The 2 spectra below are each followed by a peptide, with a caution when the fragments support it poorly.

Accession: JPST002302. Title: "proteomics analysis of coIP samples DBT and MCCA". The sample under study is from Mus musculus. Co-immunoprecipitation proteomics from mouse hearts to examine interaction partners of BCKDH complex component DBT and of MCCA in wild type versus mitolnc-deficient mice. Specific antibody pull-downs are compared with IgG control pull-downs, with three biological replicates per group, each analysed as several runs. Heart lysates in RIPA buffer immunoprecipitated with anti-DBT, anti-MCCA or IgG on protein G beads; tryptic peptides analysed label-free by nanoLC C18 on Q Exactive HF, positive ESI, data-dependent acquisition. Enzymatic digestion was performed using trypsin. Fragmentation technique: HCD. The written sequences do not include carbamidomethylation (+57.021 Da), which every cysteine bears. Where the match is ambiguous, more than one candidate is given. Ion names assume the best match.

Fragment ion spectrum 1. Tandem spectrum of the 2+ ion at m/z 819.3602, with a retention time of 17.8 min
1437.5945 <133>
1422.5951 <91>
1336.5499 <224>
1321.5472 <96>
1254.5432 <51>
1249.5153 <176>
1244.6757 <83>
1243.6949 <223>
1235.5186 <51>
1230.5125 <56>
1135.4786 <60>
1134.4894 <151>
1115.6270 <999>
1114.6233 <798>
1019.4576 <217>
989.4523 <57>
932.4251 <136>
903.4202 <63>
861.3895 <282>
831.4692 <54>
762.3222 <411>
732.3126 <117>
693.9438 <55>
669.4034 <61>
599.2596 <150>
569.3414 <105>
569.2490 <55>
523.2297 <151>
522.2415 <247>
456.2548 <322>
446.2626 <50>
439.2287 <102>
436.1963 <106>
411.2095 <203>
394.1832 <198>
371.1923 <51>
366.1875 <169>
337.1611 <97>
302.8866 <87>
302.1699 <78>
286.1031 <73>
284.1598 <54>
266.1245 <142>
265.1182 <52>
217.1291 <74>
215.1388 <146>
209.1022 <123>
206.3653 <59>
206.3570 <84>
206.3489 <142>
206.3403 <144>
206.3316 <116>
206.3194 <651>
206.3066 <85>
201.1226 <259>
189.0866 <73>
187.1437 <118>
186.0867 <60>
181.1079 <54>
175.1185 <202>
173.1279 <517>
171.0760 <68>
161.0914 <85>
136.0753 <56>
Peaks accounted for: 175.1185 (y1) | 436.1963 (y3) | 599.2596 (y4) | 762.3222 (y5) | 861.3895 (y6) | 932.4251 (y7) | 1019.4576 (y8) | 1134.4894 (y9) | 1249.5153 (y10) | 1336.5499 (y11) | 1437.5945 (y12) | 201.1226 (b2) | 302.1699 (b3) | 284.1598 (b3-18) | 371.1923 (b4-18) | 173.1279 (a2) | 136.0753 (Imm-Y)
Leading candidate: SLTSDDSAVYYCTR (0.75) or anything else (0.25)

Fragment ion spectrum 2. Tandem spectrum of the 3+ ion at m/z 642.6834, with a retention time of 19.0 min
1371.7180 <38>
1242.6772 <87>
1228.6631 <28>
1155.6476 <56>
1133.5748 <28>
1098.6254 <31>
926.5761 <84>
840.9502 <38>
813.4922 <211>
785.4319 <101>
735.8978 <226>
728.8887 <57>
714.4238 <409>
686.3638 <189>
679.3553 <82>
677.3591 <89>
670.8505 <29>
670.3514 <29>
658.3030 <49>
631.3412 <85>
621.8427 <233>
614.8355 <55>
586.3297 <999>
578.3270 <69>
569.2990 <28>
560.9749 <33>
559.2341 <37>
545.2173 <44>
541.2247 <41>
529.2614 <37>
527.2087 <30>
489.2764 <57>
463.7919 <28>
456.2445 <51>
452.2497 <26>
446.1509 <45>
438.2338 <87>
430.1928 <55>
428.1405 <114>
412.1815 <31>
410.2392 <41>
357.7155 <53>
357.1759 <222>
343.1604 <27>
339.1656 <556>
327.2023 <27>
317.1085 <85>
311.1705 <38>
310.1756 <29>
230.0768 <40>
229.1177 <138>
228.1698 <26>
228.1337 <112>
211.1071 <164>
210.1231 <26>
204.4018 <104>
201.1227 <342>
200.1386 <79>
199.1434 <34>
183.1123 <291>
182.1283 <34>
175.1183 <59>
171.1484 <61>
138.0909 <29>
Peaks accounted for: 175.1183 (y1) | 586.3297 (y10^2+) | 1242.6772 (y11) | 621.8427 (y11^2+) | 1371.7180 (y12) | 686.3638 (y12^2+) | 735.8978 (y13^2+) | 228.1337 (b2) | 343.1604 (b3) | 456.2445 (b4) | 840.9502 (b15^2+) | 677.3591 (y12-18^2+) | 210.1231 (b2-18) | 211.1071 (b2-17) | 438.2338 (b4-18) | 200.1386 (a2)
Leading candidate: LNDLVEALQQAKEDLAR (0.75) or anything else (0.25)